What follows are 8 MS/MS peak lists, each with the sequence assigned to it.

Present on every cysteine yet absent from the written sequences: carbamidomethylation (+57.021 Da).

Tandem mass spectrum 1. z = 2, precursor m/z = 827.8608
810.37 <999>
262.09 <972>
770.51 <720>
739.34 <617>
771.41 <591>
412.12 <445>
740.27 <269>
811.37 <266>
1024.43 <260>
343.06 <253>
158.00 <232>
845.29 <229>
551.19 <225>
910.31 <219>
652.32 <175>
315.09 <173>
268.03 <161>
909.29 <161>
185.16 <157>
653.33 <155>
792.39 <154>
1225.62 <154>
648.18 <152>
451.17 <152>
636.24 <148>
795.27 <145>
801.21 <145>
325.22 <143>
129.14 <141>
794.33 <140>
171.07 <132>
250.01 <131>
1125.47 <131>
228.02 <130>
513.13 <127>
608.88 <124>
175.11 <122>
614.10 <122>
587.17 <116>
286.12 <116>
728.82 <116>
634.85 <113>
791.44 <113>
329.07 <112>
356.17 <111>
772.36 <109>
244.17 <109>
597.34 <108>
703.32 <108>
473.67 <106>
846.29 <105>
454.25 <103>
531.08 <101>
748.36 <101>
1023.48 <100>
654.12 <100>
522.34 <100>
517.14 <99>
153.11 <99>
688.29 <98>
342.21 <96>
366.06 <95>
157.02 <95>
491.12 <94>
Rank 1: (-17.03)-QSSGSTTNVASTSSDSR 99%
Chemical formula: C62H103N21O32
Explained intensity: 54%
Bond coverage: 13 of 16
Marked peaks:
810.37 <999> = y8
262.09 <972> = y2
770.51 <720> = unassigned
739.34 <617> = y7
771.41 <591> = unassigned
412.12 <445> = b5-H2O
740.27 <269> = y7 13C
811.37 <266> = y8 13C
1024.43 <260> = unassigned
343.06 <253> = b4
158.00 <232> = y1-NH3
845.29 <229> = b9
551.19 <225> = y5
910.31 <219> = unassigned
652.32 <175> = y6
315.09 <173> = a4
268.03 <161> = b3-H2O
909.29 <161> = y9
185.16 <157> = unassigned
653.33 <155> = unassigned
792.39 <154> = unassigned
1225.62 <154> = y12
648.18 <152> = unassigned
451.17 <152> = unassigned
636.24 <148> = unassigned
795.27 <145> = unassigned
801.21 <145> = unassigned
325.22 <143> = b4-H2O
129.14 <141> = unassigned
794.33 <140> = unassigned
171.07 <132> = a2
250.01 <131> = unassigned
1125.47 <131> = unassigned
228.02 <130> = unassigned
513.13 <127> = b6-H2O
608.88 <124> = unassigned
175.11 <122> = y1
614.10 <122> = b7-H2O
587.17 <116> = unassigned
286.12 <116> = b3
728.82 <116> = y15(2+)
634.85 <113> = unassigned
791.44 <113> = unassigned
329.07 <112> = unassigned
356.17 <111> = unassigned
772.36 <109> = unassigned
244.17 <109> = y2-H2O
597.34 <108> = unassigned
703.32 <108> = unassigned
473.67 <106> = unassigned
846.29 <105> = b9 13C
454.25 <103> = unassigned
531.08 <101> = b6
748.36 <101> = unassigned
1023.48 <100> = y10
654.12 <100> = unassigned
522.34 <100> = unassigned
517.14 <99> = unassigned
153.11 <99> = unassigned
688.29 <98> = unassigned
342.21 <96> = unassigned
366.06 <95> = unassigned
157.02 <95> = y1-H2O
491.12 <94> = unassigned

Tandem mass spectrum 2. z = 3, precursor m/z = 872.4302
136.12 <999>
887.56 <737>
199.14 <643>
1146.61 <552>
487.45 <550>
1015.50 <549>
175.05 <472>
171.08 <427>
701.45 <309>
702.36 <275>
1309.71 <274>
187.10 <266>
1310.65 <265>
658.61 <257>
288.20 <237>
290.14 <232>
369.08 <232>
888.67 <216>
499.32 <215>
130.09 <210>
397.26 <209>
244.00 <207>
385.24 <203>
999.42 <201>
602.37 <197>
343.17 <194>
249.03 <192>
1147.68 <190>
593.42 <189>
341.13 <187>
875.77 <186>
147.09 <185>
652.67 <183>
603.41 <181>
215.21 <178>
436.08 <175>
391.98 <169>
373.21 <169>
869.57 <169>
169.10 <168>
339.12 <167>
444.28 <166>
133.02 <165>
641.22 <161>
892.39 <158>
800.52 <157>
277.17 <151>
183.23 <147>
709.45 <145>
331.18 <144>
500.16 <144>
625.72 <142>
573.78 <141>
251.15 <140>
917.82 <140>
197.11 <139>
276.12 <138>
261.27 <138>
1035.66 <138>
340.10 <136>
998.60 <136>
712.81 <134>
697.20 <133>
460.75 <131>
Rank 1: TPVSMAASFEDGLYMQSVVDAIKR 99%
Chemical formula: C114H183N29O37S2
Explained intensity: 49%
Bond coverage: 11 of 23
Marked peaks:
136.12 <999> = imm(Y)
887.56 <737> = y8
199.14 <643> = b2
1146.61 <552> = y10
487.45 <550> = y4
1015.50 <549> = y9 or y18(2+)
175.05 <472> = y1
171.08 <427> = a2
701.45 <309> = y6
702.36 <275> = unassigned
1309.71 <274> = y11
187.10 <266> = unassigned
1310.65 <265> = y11 13C
658.61 <257> = unassigned
288.20 <237> = unassigned
290.14 <232> = unassigned
369.08 <232> = unassigned
888.67 <216> = y8 13C
499.32 <215> = unassigned
130.09 <210> = unassigned
397.26 <209> = unassigned
244.00 <207> = unassigned
385.24 <203> = b4
999.42 <201> = unassigned
602.37 <197> = y5
343.17 <194> = unassigned
249.03 <192> = unassigned
1147.68 <190> = y10 13C
593.42 <189> = unassigned
341.13 <187> = unassigned
875.77 <186> = unassigned
147.09 <185> = unassigned
652.67 <183> = unassigned
603.41 <181> = unassigned
215.21 <178> = unassigned
436.08 <175> = unassigned
391.98 <169> = unassigned
373.21 <169> = unassigned
869.57 <169> = y8-H2O
169.10 <168> = unassigned
339.12 <167> = unassigned
444.28 <166> = y8(2+)
133.02 <165> = unassigned
641.22 <161> = unassigned
892.39 <158> = b9
800.52 <157> = y7
277.17 <151> = unassigned
183.23 <147> = unassigned
709.45 <145> = unassigned
331.18 <144> = unassigned
500.16 <144> = unassigned
625.72 <142> = unassigned
573.78 <141> = unassigned
251.15 <140> = unassigned
917.82 <140> = unassigned
197.11 <139> = unassigned
276.12 <138> = unassigned
261.27 <138> = unassigned
1035.66 <138> = unassigned
340.10 <136> = unassigned
998.60 <136> = y9-NH3 or b19-H2O(2+)
712.81 <134> = unassigned
697.20 <133> = unassigned
460.75 <131> = unassigned

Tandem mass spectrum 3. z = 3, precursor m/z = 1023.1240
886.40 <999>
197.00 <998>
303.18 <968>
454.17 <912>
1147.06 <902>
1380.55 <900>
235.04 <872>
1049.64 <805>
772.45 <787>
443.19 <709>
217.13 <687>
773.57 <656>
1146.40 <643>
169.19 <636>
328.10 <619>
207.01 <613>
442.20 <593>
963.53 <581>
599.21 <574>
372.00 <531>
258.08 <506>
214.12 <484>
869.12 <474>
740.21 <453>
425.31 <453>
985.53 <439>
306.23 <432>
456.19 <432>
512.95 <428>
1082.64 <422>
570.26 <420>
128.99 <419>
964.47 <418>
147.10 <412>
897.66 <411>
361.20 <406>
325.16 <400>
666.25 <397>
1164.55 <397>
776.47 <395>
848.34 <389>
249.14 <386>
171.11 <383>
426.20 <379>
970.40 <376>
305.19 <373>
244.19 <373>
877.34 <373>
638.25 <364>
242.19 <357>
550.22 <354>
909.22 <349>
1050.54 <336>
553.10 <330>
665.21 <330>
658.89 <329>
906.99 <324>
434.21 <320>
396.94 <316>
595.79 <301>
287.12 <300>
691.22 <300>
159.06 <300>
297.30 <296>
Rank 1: M(+15.99)SAQENVPVMNGVAGADSEDYNPWADRK 90%
Chemical formula: C128H195N37O47S2
Explained intensity: 29%
Bond coverage: 12 of 27
Marked peaks:
886.40 <999> = y7
197.00 <998> = unassigned
303.18 <968> = y2
454.17 <912> = unassigned
1147.06 <902> = unassigned
1380.55 <900> = y11
235.04 <872> = b2
1049.64 <805> = y8
772.45 <787> = y6
443.19 <709> = unassigned
217.13 <687> = unassigned
773.57 <656> = unassigned
1146.40 <643> = y21(2+)
169.19 <636> = unassigned
328.10 <619> = unassigned
207.01 <613> = a2
442.20 <593> = unassigned
963.53 <581> = unassigned
599.21 <574> = unassigned
372.00 <531> = unassigned
258.08 <506> = unassigned
214.12 <484> = unassigned
869.12 <474> = unassigned
740.21 <453> = unassigned
425.31 <453> = unassigned
985.53 <439> = unassigned
306.23 <432> = unassigned
456.19 <432> = unassigned
512.95 <428> = unassigned
1082.64 <422> = unassigned
570.26 <420> = unassigned
128.99 <419> = unassigned
964.47 <418> = unassigned
147.10 <412> = y1
897.66 <411> = y16(2+)
361.20 <406> = unassigned
325.16 <400> = unassigned
666.25 <397> = unassigned
1164.55 <397> = y9
776.47 <395> = unassigned
848.34 <389> = y15(2+)
249.14 <386> = unassigned
171.11 <383> = unassigned
426.20 <379> = unassigned
970.40 <376> = unassigned
305.19 <373> = unassigned
244.19 <373> = unassigned
877.34 <373> = unassigned
638.25 <364> = unassigned
242.19 <357> = unassigned
550.22 <354> = unassigned
909.22 <349> = unassigned
1050.54 <336> = y8 13C
553.10 <330> = unassigned
665.21 <330> = unassigned
658.89 <329> = unassigned
906.99 <324> = unassigned
434.21 <320> = b4
396.94 <316> = unassigned
595.79 <301> = unassigned
287.12 <300> = unassigned
691.22 <300> = unassigned
159.06 <300> = imm(W)
297.30 <296> = unassigned

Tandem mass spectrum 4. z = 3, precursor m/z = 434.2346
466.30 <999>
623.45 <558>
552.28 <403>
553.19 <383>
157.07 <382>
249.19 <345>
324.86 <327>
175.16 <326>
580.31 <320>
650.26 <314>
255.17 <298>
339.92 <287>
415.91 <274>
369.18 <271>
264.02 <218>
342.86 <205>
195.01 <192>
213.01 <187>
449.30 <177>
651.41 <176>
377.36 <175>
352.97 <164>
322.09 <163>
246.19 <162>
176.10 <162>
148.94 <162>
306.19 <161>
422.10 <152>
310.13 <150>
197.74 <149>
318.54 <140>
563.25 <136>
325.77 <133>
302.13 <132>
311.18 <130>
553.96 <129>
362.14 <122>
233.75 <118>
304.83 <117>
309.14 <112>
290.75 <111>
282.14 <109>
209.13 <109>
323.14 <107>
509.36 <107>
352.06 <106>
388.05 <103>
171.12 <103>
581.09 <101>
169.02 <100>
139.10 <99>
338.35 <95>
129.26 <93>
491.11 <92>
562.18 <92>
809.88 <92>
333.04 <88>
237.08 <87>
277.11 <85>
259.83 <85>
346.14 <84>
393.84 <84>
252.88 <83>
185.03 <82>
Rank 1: RHGASAAPSPPPR 99%
Chemical formula: C55H89N21O16
Explained intensity: 30%
Bond coverage: 7 of 12
Marked peaks:
466.30 <999> = y4
623.45 <558> = unassigned
552.28 <403> = unassigned
553.19 <383> = unassigned
157.07 <382> = y1-H2O
249.19 <345> = unassigned
324.86 <327> = unassigned
175.16 <326> = y1
580.31 <320> = b6
650.26 <314> = y6
255.17 <298> = b5(2+) or y2-NH3
339.92 <287> = unassigned
415.91 <274> = unassigned
369.18 <271> = y3
264.02 <218> = unassigned
342.86 <205> = unassigned
195.01 <192> = unassigned
213.01 <187> = unassigned
449.30 <177> = y4-NH3
651.41 <176> = unassigned
377.36 <175> = unassigned
352.97 <164> = unassigned
322.09 <163> = unassigned
246.19 <162> = unassigned
176.10 <162> = unassigned
148.94 <162> = unassigned
306.19 <161> = unassigned
422.10 <152> = b4
310.13 <150> = unassigned
197.74 <149> = unassigned
318.54 <140> = unassigned
563.25 <136> = unassigned
325.77 <133> = unassigned
302.13 <132> = unassigned
311.18 <130> = unassigned
553.96 <129> = unassigned
362.14 <122> = unassigned
233.75 <118> = unassigned
304.83 <117> = unassigned
309.14 <112> = unassigned
290.75 <111> = b6(2+)
282.14 <109> = unassigned
209.13 <109> = unassigned
323.14 <107> = unassigned
509.36 <107> = b5
352.06 <106> = unassigned
388.05 <103> = unassigned
171.12 <103> = unassigned
581.09 <101> = unassigned
169.02 <100> = unassigned
139.10 <99> = unassigned
338.35 <95> = unassigned
129.26 <93> = unassigned
491.11 <92> = unassigned
562.18 <92> = unassigned
809.88 <92> = unassigned
333.04 <88> = unassigned
237.08 <87> = unassigned
277.11 <85> = b2-NH3 or y5(2+)
259.83 <85> = unassigned
346.14 <84> = unassigned
393.84 <84> = unassigned
252.88 <83> = unassigned
185.03 <82> = unassigned

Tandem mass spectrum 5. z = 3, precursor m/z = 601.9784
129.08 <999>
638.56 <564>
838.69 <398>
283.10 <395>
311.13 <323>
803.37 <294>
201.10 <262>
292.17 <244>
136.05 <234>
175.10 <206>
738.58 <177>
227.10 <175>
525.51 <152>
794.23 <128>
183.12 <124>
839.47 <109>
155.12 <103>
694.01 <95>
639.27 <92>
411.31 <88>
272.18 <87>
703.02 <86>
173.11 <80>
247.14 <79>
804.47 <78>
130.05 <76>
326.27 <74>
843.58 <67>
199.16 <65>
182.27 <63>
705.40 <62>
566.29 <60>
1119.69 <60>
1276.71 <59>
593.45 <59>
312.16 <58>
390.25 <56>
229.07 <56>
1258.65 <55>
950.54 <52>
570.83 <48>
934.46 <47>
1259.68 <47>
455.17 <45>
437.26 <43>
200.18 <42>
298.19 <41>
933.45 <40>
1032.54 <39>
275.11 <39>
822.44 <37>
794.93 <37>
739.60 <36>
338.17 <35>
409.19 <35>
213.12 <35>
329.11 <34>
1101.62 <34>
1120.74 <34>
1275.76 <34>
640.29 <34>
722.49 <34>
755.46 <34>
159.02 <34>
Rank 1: KAEAEPEVEVEVYRR 99%
Chemical formula: C78H126N22O27
Explained intensity: 48%
Bond coverage: 10 of 14
Marked peaks:
129.08 <999> = unassigned
638.56 <564> = y10(2+)
838.69 <398> = y14(2+)
283.10 <395> = unassigned
311.13 <323> = b3-H2O
803.37 <294> = y13(2+) or y6-H2O
201.10 <262> = b4(2+)
292.17 <244> = unassigned
136.05 <234> = imm(Y)
175.10 <206> = y1
738.58 <177> = y12(2+)
227.10 <175> = unassigned
525.51 <152> = y8(2+)
794.23 <128> = y13-H2O(2+) or y13-NH3(2+)
183.12 <124> = b2-NH3
839.47 <109> = unassigned
155.12 <103> = unassigned
694.01 <95> = y11-H2O(2+)
639.27 <92> = unassigned
411.31 <88> = y6(2+)
272.18 <87> = unassigned
703.02 <86> = y11(2+)
173.11 <80> = unassigned
247.14 <79> = unassigned
804.47 <78> = unassigned
130.05 <76> = unassigned
326.27 <74> = unassigned
843.58 <67> = unassigned
199.16 <65> = unassigned
182.27 <63> = unassigned
705.40 <62> = y5-NH3
566.29 <60> = unassigned
1119.69 <60> = unassigned
1276.71 <59> = unassigned
593.45 <59> = y4
312.16 <58> = unassigned
390.25 <56> = unassigned
229.07 <56> = unassigned
1258.65 <55> = y10-NH3
950.54 <52> = y7
570.83 <48> = unassigned
934.46 <47> = unassigned
1259.68 <47> = y10-NH3 13C
455.17 <45> = unassigned
437.26 <43> = unassigned
200.18 <42> = unassigned
298.19 <41> = unassigned
933.45 <40> = unassigned
1032.54 <39> = unassigned
275.11 <39> = unassigned
822.44 <37> = unassigned
794.93 <37> = unassigned
739.60 <36> = unassigned
338.17 <35> = unassigned
409.19 <35> = unassigned
213.12 <35> = unassigned
329.11 <34> = b3
1101.62 <34> = unassigned
1120.74 <34> = unassigned
1275.76 <34> = y10
640.29 <34> = unassigned
722.49 <34> = y5
755.46 <34> = b7
159.02 <34> = unassigned

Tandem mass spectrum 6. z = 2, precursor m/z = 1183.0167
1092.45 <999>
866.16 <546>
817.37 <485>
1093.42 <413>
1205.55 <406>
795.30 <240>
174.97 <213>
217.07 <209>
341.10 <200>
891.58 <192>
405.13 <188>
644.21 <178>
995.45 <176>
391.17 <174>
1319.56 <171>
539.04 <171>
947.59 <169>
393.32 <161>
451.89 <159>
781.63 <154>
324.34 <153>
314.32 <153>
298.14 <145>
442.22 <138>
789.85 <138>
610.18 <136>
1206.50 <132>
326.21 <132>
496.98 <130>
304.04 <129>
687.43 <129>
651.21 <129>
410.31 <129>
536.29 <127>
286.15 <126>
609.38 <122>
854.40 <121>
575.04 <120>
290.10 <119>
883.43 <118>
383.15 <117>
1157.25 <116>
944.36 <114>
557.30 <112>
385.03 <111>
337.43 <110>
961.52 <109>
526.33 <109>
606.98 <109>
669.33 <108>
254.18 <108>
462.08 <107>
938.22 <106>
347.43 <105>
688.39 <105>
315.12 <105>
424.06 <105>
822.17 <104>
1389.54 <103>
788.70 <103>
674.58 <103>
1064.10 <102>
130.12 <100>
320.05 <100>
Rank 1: SSDTPSSSSPLNLPEAGSDMEEK 99%
Chemical formula: C95H153N25O43S
Explained intensity: 41%
Bond coverage: 12 of 22
Marked peaks:
1092.45 <999> = y10
866.16 <546> = y8
817.37 <485> = unassigned
1093.42 <413> = y10 13C
1205.55 <406> = y11
795.30 <240> = y7
174.97 <213> = b2
217.07 <209> = unassigned
341.10 <200> = unassigned
891.58 <192> = unassigned
405.13 <188> = y3
644.21 <178> = b7-H2O
995.45 <176> = y9
391.17 <174> = b4
1319.56 <171> = y12
539.04 <171> = unassigned
947.59 <169> = unassigned
393.32 <161> = unassigned
451.89 <159> = unassigned
781.63 <154> = unassigned
324.34 <153> = unassigned
314.32 <153> = unassigned
298.14 <145> = unassigned
442.22 <138> = unassigned
789.85 <138> = unassigned
610.18 <136> = unassigned
1206.50 <132> = y11 13C
326.21 <132> = unassigned
496.98 <130> = unassigned
304.04 <129> = unassigned
687.43 <129> = unassigned
651.21 <129> = y5
410.31 <129> = unassigned
536.29 <127> = y4
286.15 <126> = unassigned
609.38 <122> = unassigned
854.40 <121> = unassigned
575.04 <120> = unassigned
290.10 <119> = b3
883.43 <118> = unassigned
383.15 <117> = unassigned
1157.25 <116> = unassigned
944.36 <114> = unassigned
557.30 <112> = b6-H2O
385.03 <111> = unassigned
337.43 <110> = unassigned
961.52 <109> = unassigned
526.33 <109> = unassigned
606.98 <109> = unassigned
669.33 <108> = unassigned
254.18 <108> = unassigned
462.08 <107> = unassigned
938.22 <106> = unassigned
347.43 <105> = unassigned
688.39 <105> = unassigned
315.12 <105> = unassigned
424.06 <105> = unassigned
822.17 <104> = unassigned
1389.54 <103> = unassigned
788.70 <103> = unassigned
674.58 <103> = unassigned
1064.10 <102> = unassigned
130.12 <100> = y1-NH3
320.05 <100> = unassigned

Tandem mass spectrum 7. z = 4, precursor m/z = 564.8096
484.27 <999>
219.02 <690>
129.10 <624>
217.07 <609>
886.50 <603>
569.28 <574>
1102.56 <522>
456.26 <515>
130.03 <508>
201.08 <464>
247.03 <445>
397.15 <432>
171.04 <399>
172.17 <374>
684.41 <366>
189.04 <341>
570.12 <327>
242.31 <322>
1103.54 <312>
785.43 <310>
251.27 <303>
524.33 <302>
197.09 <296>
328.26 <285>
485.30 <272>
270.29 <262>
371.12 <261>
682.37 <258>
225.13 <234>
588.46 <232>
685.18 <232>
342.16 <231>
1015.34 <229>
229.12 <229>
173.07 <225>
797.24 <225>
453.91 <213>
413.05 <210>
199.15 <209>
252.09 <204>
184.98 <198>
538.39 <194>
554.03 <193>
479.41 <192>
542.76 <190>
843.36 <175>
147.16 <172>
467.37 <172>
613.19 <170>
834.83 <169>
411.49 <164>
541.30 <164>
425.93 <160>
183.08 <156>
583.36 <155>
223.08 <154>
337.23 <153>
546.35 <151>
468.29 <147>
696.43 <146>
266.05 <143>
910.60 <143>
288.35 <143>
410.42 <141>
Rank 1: LKVDILLDMLSETTAESHLK 99%
Chemical formula: C99H170N24O33S
Explained intensity: 34%
Bond coverage: 10 of 19
Marked peaks:
484.27 <999> = y4
219.02 <690> = unassigned
129.10 <624> = y1-H2O
217.07 <609> = unassigned
886.50 <603> = y8
569.28 <574> = unassigned
1102.56 <522> = y10
456.26 <515> = b4
130.03 <508> = unassigned
201.08 <464> = unassigned
247.03 <445> = unassigned
397.15 <432> = y3
171.04 <399> = unassigned
172.17 <374> = unassigned
684.41 <366> = y6
189.04 <341> = unassigned
570.12 <327> = unassigned
242.31 <322> = b2 or y2-H2O
1103.54 <312> = y10 13C
785.43 <310> = y7
251.27 <303> = unassigned
524.33 <302> = unassigned
197.09 <296> = unassigned
328.26 <285> = unassigned
485.30 <272> = y4 13C
270.29 <262> = unassigned
371.12 <261> = unassigned
682.37 <258> = b6
225.13 <234> = b2-NH3
588.46 <232> = unassigned
685.18 <232> = unassigned
342.16 <231> = unassigned
1015.34 <229> = unassigned
229.12 <229> = unassigned
173.07 <225> = unassigned
797.24 <225> = unassigned
453.91 <213> = unassigned
413.05 <210> = unassigned
199.15 <209> = y3(2+)
252.09 <204> = unassigned
184.98 <198> = unassigned
538.39 <194> = unassigned
554.03 <193> = unassigned
479.41 <192> = unassigned
542.76 <190> = unassigned
843.36 <175> = unassigned
147.16 <172> = y1
467.37 <172> = unassigned
613.19 <170> = unassigned
834.83 <169> = unassigned
411.49 <164> = unassigned
541.30 <164> = unassigned
425.93 <160> = unassigned
183.08 <156> = unassigned
583.36 <155> = unassigned
223.08 <154> = unassigned
337.23 <153> = unassigned
546.35 <151> = unassigned
468.29 <147> = unassigned
696.43 <146> = unassigned
266.05 <143> = unassigned
910.60 <143> = b8
288.35 <143> = unassigned
410.42 <141> = unassigned

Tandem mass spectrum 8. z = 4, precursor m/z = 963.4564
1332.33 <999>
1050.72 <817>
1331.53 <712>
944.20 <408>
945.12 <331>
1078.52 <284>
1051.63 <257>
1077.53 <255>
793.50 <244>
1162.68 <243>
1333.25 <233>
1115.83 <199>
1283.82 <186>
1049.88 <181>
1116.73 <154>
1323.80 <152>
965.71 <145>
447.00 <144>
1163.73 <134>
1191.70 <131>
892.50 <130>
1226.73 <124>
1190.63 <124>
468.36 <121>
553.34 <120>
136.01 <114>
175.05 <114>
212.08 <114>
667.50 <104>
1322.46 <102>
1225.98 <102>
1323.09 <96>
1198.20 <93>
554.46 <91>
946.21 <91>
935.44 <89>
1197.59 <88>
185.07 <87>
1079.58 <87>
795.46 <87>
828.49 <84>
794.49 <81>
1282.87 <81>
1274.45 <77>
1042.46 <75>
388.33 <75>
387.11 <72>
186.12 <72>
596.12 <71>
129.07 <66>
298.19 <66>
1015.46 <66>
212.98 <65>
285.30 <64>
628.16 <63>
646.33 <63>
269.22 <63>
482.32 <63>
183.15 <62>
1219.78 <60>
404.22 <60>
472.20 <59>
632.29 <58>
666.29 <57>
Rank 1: RLSDSSFVANLPNGYMPDLQRPESSSSSPASPATER 90%
Chemical formula: C162H256N48O59S
Explained intensity: 37%
Bond coverage: 15 of 35
Marked peaks:
1332.33 <999> = unassigned
1050.72 <817> = unassigned
1331.53 <712> = y25(2+)
944.20 <408> = y18(2+)
945.12 <331> = unassigned
1078.52 <284> = unassigned
1051.63 <257> = unassigned
1077.53 <255> = b10
793.50 <244> = b7
1162.68 <243> = a11
1333.25 <233> = unassigned
1115.83 <199> = y21(2+)
1283.82 <186> = unassigned
1049.88 <181> = y20(2+)
1116.73 <154> = unassigned
1323.80 <152> = unassigned
965.71 <145> = unassigned
447.00 <144> = b8(2+)
1163.73 <134> = unassigned
1191.70 <131> = unassigned
892.50 <130> = b8
1226.73 <124> = unassigned
1190.63 <124> = b11
468.36 <121> = unassigned
553.34 <120> = unassigned
136.01 <114> = imm(Y)
175.05 <114> = y1
212.08 <114> = unassigned
667.50 <104> = unassigned
1322.46 <102> = unassigned
1225.98 <102> = y23(2+)
1323.09 <96> = unassigned
1198.20 <93> = unassigned
554.46 <91> = unassigned
946.21 <91> = unassigned
935.44 <89> = unassigned
1197.59 <88> = unassigned
185.07 <87> = unassigned
1079.58 <87> = unassigned
795.46 <87> = unassigned
828.49 <84> = y8
794.49 <81> = b7 13C
1282.87 <81> = y24(2+)
1274.45 <77> = unassigned
1042.46 <75> = unassigned
388.33 <75> = unassigned
387.11 <72> = y3-H2O
186.12 <72> = unassigned
596.12 <71> = b11(2+)
129.07 <66> = a1
298.19 <66> = unassigned
1015.46 <66> = unassigned
212.98 <65> = unassigned
285.30 <64> = unassigned
628.16 <63> = unassigned
646.33 <63> = b6
269.22 <63> = unassigned
482.32 <63> = b9(2+)
183.15 <62> = unassigned
1219.78 <60> = unassigned
404.22 <60> = unassigned
472.20 <59> = b4
632.29 <58> = y13(2+)
666.29 <57> = unassigned

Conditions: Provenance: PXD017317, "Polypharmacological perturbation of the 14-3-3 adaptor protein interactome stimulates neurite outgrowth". The sample was sourced from Rattus norvegicus. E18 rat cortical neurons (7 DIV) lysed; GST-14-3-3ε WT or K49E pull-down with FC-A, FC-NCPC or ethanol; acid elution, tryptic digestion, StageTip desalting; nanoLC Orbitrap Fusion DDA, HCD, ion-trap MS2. Protein cleavage by trypsin. The instrument was Orbitrap Fusion. Low-resolution MS/MS; allow 0.5 m/z on fragment masses.